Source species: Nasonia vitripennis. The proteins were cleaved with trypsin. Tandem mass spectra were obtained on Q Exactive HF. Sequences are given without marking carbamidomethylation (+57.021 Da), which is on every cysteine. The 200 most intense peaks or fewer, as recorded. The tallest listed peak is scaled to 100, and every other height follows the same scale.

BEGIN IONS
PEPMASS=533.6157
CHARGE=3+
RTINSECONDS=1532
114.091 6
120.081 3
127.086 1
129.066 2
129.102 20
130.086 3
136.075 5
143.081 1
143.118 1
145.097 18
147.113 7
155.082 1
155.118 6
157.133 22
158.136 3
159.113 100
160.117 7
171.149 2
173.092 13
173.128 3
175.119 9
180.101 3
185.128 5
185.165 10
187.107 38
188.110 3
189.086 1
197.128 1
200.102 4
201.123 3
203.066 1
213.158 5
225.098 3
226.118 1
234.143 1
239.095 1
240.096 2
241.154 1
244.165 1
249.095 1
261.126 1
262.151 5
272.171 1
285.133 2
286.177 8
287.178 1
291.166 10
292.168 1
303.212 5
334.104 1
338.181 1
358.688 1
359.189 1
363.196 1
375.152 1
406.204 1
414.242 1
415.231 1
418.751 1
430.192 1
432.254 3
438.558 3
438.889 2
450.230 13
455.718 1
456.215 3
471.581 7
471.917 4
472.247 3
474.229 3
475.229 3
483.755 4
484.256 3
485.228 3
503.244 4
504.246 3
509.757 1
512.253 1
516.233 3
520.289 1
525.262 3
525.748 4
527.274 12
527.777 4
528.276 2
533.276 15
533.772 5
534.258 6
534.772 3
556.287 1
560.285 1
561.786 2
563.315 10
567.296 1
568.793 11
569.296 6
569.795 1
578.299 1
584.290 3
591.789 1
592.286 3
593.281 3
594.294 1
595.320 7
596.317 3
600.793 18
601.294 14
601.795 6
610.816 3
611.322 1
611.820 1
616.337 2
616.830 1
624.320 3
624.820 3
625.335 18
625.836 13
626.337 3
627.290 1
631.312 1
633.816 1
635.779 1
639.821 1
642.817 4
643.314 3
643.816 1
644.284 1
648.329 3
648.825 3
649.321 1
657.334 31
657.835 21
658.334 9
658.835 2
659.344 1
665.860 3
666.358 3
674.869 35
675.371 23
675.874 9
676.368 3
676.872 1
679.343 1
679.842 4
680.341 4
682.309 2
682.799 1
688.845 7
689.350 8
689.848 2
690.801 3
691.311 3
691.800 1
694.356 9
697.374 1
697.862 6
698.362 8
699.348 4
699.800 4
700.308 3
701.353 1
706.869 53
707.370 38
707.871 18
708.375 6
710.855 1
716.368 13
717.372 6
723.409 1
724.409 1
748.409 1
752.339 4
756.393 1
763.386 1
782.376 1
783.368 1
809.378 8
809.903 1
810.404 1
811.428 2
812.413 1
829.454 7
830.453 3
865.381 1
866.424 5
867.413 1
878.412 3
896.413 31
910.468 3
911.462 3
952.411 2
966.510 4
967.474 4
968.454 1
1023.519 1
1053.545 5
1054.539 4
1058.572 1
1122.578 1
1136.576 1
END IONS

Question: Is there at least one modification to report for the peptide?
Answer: Yes, this peptide has oxidation on M5.

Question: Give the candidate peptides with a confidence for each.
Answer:
#1 SVVLM[+15.9949]SHLGRPDGSK (confident)

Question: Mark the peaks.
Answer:
y1-H2O	129.102
y1-NH3	130.086
y1	147.113
a2	159.113
a2 M+1	160.117
int. VL-CO	185.165
b2	187.107
b2 M+1	188.110
int. VL	213.158
int. SH	225.098
y2	234.143
int. LM[+15.9949]	261.126
b3	286.177
b3 M+1	287.178
y3	291.166
y3 M+1	292.168
int. SHL	338.181
y7 2+	358.688
y8 2+	415.231
y12 3+	438.558
y12 3+ M+1	438.889
y13 3+	471.581
y13 3+ M+1	471.917
y13 3+ M+2	472.247
y9 2+	483.755
y9 2+ M+1	484.256
y5	503.244
y10 2+	527.274
y10 2+ M+1	527.777
y10 2+ M+2	528.276
y11-CH4SO 2+	568.793
y11-CH4SO 2+ M+1	569.296
y11-CH4SO 2+ M+2	569.795
y11-H2O 2+	591.789
y11 2+	600.793
y11 2+ M+1	601.294
y11 2+ M+2	601.795
y12-CH4SO 2+	625.335
y12-CH4SO 2+ M+1	625.836
y12-CH4SO 2+ M+2	626.337
y12-H2O 2+	648.329
y12-NH3 2+	648.825
y12-NH3 2+ M+1	649.321
y12 2+	657.334
y12 2+ M+1	657.835
y12 2+ M+2	658.334
y12 2+ M+3	658.835
y13-CH4SO 2+	674.869
y13-CH4SO 2+ M+1	675.371
y13-CH4SO 2+ M+2	675.874
y13-H2O 2+	697.862
y7-H2O	698.362
y7-NH3	699.348
y13 2+	706.869
y13 2+ M+1	707.370
y13 2+ M+2	707.871
y13 2+ M+3	708.375
y7	716.368
y7 M+1	717.372
y8	829.454
y8 M+1	830.453
y9	966.510
y10	1053.545
y10 M+1	1054.539
y11-CH4SO	1136.576